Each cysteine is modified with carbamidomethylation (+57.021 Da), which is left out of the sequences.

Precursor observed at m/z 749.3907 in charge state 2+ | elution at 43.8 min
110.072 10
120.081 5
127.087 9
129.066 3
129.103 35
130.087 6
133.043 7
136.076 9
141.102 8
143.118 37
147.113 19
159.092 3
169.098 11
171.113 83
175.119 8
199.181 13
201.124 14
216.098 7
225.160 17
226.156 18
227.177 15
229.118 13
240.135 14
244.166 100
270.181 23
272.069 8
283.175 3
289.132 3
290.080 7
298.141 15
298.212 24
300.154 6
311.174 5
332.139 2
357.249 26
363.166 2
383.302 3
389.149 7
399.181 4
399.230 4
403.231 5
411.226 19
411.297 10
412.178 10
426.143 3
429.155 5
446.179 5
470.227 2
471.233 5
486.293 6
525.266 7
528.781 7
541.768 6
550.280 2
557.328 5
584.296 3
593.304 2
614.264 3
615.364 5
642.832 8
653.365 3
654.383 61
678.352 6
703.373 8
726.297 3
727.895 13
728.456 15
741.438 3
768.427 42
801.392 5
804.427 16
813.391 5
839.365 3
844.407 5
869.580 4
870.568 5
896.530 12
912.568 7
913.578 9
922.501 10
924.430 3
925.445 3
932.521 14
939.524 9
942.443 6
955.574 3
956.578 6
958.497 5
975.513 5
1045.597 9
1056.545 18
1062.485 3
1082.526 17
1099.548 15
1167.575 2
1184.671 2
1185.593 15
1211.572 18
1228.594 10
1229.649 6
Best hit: VAVECK(carb)NPAELPK (fairly confident)
Chemical formula: C64H108N18O21S
Monoisotopic mass: 1496.7657 Da
Explained intensity: 61%
Protein: Tr-type G domain-containing protein (DPMN_107685, A0A9D4K7C8)
Position in protein: 501-513
Protein's organism: Dreissena polymorpha
Precursor neutral mass: 1496.767 Da
Order not shown by the fragments: V1-A2
Labelled peaks: 244.166 -> y2, 171.113 -> b2, 654.383 -> y6, 768.427 -> y7, 143.118 -> a2, 129.103 -> y1-H2O, 357.249 -> y3, 270.181 -> b3, 147.113 -> y1, 411.226 -> int PAEL, 226.156 -> y2-H2O, 1211.572 -> y10-NH3, 1082.526 -> y9-NH3, 1099.548 -> y9, 298.141 -> int PAE, 201.124 -> int VE-CO, 229.118 -> int VE, 169.098 -> int PA, 1228.594 -> y10, 922.501 -> y8-NH3, 939.524 -> y8, 141.102 -> int PA-CO, 272.069 -> int EC-H2O, 290.080 -> int EC, 389.149 -> int VEC, 133.043 -> imm(C(cam)), 486.293 -> y4, 300.154 -> int AVE, 541.768 -> y9-NH3++, 130.087 -> y1-NH3, 446.179 -> int CK(carb)N, 471.233 -> b8++, 557.328 -> y5, 844.407 -> b7, 399.230 -> b4, 924.430 -> b8-NH3, 550.280 -> y9++, 332.139 -> int CK(carb)

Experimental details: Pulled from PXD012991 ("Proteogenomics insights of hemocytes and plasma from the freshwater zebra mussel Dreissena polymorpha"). Species of origin: Dreissena polymorpha. Enzyme used for proteolysis: trypsin. Which instrument? Q Exactive.